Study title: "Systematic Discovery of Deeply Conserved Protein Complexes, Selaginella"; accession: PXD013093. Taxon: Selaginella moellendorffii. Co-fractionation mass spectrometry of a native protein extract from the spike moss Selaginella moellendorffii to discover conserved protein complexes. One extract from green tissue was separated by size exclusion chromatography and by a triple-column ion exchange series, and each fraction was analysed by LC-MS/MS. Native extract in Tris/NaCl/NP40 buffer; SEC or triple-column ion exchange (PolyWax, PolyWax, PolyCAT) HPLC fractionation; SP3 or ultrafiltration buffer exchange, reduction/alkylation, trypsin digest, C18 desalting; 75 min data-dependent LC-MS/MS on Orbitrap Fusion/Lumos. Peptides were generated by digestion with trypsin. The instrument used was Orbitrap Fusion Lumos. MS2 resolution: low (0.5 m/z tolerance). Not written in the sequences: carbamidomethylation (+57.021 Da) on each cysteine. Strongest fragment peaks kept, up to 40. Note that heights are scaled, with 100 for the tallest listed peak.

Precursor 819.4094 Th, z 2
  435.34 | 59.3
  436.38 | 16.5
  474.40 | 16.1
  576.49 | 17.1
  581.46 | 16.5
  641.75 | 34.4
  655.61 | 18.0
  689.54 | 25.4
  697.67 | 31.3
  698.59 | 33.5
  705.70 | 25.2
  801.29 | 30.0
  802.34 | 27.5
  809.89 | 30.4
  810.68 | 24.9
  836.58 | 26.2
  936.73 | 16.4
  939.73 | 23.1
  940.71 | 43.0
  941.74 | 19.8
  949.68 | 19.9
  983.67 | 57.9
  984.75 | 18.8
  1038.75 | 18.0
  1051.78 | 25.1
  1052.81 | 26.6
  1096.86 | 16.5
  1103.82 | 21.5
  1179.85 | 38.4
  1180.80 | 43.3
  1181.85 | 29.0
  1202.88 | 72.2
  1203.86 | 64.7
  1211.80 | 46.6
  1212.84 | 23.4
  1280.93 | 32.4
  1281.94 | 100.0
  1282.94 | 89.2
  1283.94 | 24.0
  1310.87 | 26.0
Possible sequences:
- VEVVDLFM(ox)LDGGAEK | 0.99
Monoisotopic mass: 1636.8018 Da | Precursor error: +1.5 ppm | Share of listed intensity explained: 24% | Bond coverage: 8 of 14 | Precursor neutral mass: 1636.804 Da
Peak assignments:
576.49: y6
655.61: b6
689.54: y7
705.70: y13++
836.58: y8
949.68: b8
983.67: y9
984.75: y9 13C
1096.86: y10
1211.80: y11
1212.84: y11 13C
1310.87: y12